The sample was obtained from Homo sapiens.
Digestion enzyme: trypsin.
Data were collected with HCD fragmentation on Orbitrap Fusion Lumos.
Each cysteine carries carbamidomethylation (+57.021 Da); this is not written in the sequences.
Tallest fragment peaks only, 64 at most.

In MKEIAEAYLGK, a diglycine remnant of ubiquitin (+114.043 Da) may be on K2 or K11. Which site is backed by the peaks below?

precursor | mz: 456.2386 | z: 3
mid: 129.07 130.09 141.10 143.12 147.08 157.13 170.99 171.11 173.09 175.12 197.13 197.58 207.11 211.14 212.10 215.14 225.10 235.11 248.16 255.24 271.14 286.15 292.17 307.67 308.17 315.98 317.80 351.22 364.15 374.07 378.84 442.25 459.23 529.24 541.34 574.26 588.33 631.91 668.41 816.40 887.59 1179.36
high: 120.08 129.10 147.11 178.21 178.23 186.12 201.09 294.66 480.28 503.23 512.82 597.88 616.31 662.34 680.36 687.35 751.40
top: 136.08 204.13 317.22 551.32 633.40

The assignment to K2 agrees with y2 at 204.13, y3 at 317.22 and y5 at 551.32, while the assignment to K11 does not. K2 is the modified position, so the peptide reads MK(gg)EIAEAYLGK.

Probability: 99%
Interpreted peaks: 129.10 = y1-H2O, 130.09 = y1-NH3, 136.08 = Imm-Y, 147.11 = y1, 186.12 = y2-H2O, 204.13 = y2, 317.22 = y3, 364.15 = internal-EAY, 480.28 = y4, 503.23 = b3, 551.32 = y5, 616.31 = b4, 662.34 = y6-H2O, 680.36 = y6, 687.35 = b5, 751.40 = y7, 816.40 = b6